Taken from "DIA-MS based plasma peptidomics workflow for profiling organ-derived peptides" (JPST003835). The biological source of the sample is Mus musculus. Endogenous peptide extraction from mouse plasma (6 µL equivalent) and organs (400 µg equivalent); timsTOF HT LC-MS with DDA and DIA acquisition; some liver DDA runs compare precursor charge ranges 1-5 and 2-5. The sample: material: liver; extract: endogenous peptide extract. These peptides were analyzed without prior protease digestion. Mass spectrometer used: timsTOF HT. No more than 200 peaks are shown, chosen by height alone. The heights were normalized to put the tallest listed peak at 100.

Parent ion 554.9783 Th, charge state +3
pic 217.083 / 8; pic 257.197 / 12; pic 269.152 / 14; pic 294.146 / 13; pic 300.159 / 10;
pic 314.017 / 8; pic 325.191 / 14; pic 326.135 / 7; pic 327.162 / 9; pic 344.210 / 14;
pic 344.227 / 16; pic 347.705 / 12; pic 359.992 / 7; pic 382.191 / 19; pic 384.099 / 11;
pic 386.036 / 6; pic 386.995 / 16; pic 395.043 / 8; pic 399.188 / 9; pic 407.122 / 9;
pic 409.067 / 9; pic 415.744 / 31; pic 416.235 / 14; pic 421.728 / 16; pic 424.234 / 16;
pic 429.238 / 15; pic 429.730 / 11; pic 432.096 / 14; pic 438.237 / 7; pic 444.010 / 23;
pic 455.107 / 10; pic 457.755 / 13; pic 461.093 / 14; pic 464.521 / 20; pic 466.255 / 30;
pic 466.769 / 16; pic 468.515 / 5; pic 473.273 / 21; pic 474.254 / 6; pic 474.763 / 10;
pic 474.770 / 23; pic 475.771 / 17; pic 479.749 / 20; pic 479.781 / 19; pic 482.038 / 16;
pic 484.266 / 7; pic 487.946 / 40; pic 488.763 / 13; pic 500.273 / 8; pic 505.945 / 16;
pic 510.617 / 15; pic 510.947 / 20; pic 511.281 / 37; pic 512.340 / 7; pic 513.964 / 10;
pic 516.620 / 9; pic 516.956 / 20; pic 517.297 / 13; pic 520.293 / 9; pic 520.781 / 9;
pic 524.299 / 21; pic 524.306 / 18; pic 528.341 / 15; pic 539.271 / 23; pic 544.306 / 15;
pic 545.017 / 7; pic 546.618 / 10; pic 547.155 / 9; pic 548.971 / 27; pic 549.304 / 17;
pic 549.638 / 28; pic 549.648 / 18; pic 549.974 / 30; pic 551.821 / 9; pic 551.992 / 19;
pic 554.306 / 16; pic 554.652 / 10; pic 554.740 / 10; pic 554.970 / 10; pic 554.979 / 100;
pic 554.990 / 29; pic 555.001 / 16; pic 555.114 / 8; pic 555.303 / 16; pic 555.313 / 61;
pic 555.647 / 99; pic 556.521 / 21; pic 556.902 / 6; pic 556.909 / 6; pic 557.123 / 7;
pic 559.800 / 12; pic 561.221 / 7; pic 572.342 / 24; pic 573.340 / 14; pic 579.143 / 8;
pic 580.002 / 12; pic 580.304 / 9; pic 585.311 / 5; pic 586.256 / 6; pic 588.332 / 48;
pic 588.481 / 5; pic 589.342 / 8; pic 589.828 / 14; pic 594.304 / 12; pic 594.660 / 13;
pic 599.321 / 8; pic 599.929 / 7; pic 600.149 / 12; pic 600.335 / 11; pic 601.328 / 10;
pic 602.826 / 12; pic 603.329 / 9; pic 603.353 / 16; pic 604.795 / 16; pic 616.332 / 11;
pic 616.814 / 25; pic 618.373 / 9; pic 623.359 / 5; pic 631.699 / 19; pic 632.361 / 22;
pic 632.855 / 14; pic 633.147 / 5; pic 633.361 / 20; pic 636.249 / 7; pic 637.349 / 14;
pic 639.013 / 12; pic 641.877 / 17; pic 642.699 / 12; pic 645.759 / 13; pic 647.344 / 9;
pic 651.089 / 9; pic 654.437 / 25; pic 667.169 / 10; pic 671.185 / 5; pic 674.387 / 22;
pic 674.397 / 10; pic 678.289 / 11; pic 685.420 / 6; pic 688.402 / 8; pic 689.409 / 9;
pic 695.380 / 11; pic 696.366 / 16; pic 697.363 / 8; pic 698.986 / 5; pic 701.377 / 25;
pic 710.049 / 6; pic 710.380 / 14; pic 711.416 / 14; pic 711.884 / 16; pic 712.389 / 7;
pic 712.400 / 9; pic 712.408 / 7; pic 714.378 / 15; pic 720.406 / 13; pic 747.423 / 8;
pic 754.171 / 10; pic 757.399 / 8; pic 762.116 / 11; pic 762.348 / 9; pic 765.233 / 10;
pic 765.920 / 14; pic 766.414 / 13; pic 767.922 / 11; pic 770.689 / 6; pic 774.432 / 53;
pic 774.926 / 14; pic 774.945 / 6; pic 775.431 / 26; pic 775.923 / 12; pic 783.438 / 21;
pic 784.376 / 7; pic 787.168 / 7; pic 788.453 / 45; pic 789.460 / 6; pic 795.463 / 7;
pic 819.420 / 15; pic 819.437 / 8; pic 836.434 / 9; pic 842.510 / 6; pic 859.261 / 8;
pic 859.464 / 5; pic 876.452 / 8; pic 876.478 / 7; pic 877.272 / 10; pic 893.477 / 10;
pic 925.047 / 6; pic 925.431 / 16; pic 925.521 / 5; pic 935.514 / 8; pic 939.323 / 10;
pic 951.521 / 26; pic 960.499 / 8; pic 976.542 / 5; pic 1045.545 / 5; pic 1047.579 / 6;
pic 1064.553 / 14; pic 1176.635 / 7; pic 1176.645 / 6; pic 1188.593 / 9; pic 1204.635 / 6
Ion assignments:
| m/z | ion |
|---|---|
| 588.332 | y5 |
| 344.210 | y6 2+ +V |
| 788.453 | y7 +T |
| 951.521 | y8 +Y |
| 767.922 | y13 2+ |
| 599.321 | b5 |
| 712.408 | b6 +L |
| 438.237 | b7 2+ +Y |
| 976.542 | b8 +T |
| 488.763 | b8 2+ |
| 1204.635 | b10 +VE |
| 602.826 | b10 2+ |
| 710.380 | b12 2+ +SK |
| 774.432 | b13 2+ +K |
| 1047.579 | y9-NH3 |
| 524.299 | y9-NH3 2+ |
| 695.380 | b6-NH3 |
| 347.705 | b6-H2O 2+ |
| 429.238 | b7-H2O 2+ |
| 429.730 | b7-NH3 2+ |
| 594.304 | b10-NH3 2+ |
| 701.377 | b12-H2O 2+ |
| 765.920 | b13-NH3 2+ |
| 1176.635 | a10 |
| 548.971 | prec-H2O 3+ |
| 554.979 | prec 3+ |
| 344.227 | SKK internal |
| 473.273 | ESKK internal |
| 549.304 | prec-H2O 3+ isotope |
| 549.638 | prec-H2O 3+ 2nd isotope |
| 549.974 | prec-H2O 3+ 3rd isotope |
| 603.329 | b10 2+ isotope |
| 789.460 | y7 isotope |
What it could be:
1) QKRADLYTVESKKP [high]
Chemical formula: C73H123N21O23 | Calculated mass: 1661.9101 Da | Mass error: +1.8 ppm | Matched intensity: 23% | Backbone bonds with an ion: 9 of 13 | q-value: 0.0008